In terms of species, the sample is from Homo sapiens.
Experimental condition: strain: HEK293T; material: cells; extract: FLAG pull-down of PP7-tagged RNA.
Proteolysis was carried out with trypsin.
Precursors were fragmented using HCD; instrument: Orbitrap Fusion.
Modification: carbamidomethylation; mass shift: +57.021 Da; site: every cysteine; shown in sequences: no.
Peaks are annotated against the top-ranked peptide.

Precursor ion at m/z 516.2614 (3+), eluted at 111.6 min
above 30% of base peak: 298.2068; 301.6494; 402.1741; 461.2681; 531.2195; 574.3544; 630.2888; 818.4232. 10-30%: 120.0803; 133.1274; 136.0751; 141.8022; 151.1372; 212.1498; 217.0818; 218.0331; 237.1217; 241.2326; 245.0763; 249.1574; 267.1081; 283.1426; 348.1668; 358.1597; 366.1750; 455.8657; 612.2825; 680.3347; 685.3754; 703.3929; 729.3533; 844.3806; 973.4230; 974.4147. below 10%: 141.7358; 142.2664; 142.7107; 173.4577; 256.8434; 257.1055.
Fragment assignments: 120.0803 immonium F; 133.1274 y1-H2O; 136.0751 immonium Y; 151.1372 y1; 217.0818 int(DE-CO); 237.1217 a2; 245.0763 int(DE); 257.1055 b4-H2O²⁺; 267.1081 int(HE); 298.2068 y2; 348.1668 int(HEV-H2O); 358.1597 int(DEI); 366.1750 int(HEV); 402.1741 b3; 461.2681 y3; 531.2195 b4; 574.3544 y4; 612.2825 b5-H2O; 630.2888 b5; 685.3754 y5-H2O; 703.3929 y5; 729.3533 b6; 818.4232 y6; 844.3806 b7; 973.4230 b8
Top candidate: TYHEVVDEIYFK[+4.0251]
Probability correct: 99%
Runners-up: n/a
Mods: a SILAC label on K12
Theoretical neutral mass: 1545.7653 Da
Intensity explained: 80%
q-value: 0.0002
Neutral mass: 1545.762 Da
Stretches of unproven order: T1-H3